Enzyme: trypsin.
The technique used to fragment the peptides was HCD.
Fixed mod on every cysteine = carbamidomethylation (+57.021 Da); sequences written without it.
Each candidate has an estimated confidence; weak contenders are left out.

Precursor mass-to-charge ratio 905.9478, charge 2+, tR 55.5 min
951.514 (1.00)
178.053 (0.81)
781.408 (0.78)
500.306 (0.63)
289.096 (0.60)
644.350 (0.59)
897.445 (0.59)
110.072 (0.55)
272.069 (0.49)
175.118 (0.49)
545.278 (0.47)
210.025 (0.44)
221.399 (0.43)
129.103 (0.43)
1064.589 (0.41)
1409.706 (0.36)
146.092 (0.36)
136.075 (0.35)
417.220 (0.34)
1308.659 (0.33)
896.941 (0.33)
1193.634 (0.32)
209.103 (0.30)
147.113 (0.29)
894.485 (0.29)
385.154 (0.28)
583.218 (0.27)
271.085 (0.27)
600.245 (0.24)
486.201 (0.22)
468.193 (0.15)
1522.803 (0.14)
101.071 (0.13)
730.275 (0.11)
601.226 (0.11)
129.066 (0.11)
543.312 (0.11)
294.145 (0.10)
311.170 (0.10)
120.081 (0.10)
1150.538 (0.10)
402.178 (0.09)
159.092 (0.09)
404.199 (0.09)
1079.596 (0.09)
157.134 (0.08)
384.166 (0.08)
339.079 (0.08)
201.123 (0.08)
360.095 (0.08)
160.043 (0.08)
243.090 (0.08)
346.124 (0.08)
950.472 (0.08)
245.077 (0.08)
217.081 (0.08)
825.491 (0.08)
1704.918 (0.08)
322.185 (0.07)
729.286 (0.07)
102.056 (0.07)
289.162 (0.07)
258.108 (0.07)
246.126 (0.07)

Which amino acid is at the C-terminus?
R, that is, arginine.

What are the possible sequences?
QCLTDELGLHVQQNR
Estimated probability: 0.99

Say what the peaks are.
y1 +R = 175.118, y2 +N = 289.162, y3 +Q = 417.220, y4 +Q = 545.278, y5 +V = 644.350, y6 +H = 781.408, y7 +L = 894.485, y8 +G = 951.514, y9 +L = 1064.589, y10 +E = 1193.634, y11 +D = 1308.659, y12 +T = 1409.706, y13 +L = 1522.803, b2 +QC = 289.096, b3 +L = 402.178, b2-H2O = 271.085, b2-NH3 = 272.069, b3-H2O = 384.166, b3-NH3 = 385.154, b4-NH3 = 486.201, b5-H2O = 600.245, b5-NH3 = 601.226, b6-H2O = 729.286, b6-NH3 = 730.275, b10-NH3 = 1150.538, a1 = 101.071, prec-H2O++ = 896.941, prec-NH3++ = 897.445, internal TD = 217.081, internal DE = 245.077, internal TDE = 346.124, imm(E) = 102.056, imm(H) = 110.072